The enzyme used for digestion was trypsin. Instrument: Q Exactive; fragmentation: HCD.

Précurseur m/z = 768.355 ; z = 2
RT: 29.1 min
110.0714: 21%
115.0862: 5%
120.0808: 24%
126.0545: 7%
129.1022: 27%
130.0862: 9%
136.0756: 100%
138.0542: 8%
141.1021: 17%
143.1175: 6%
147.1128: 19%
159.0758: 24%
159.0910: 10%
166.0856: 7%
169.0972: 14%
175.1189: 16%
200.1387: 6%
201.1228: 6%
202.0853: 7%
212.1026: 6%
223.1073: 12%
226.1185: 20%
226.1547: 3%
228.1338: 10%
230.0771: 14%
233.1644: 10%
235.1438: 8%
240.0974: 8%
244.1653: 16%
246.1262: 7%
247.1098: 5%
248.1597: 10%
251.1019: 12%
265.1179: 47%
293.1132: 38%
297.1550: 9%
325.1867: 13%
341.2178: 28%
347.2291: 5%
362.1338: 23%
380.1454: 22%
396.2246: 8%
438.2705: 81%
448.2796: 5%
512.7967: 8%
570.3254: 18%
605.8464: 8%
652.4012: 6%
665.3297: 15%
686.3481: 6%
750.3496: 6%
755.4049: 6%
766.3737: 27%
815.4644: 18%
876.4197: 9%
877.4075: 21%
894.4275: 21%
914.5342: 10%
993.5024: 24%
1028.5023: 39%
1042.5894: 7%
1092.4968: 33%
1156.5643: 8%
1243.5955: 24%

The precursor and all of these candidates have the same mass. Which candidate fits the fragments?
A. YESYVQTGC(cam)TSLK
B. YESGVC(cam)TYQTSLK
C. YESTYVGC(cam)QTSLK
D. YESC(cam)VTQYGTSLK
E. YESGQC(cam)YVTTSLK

The answer is A. A count of matched b and y ions gives 11 for A, 7 for B, 7 for C, 7 for D and 7 for E.

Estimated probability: 99%
Assigned peaks: 129.10 (y1-H2O); 130.09 (y1-NH3); 136.08 (imm. Y); 147.11 (y1); 265.12 (a2); 293.11 (b2); 347.23 (y3); 362.13 (b3-H2O); 380.15 (b3); 448.28 (y4); 665.33 (y6); 766.37 (y7); 876.42 (y8-H2O); 877.41 (y8-NH3); 894.43 (y8); 993.50 (y9); 1156.56 (y10); 1243.60 (y11)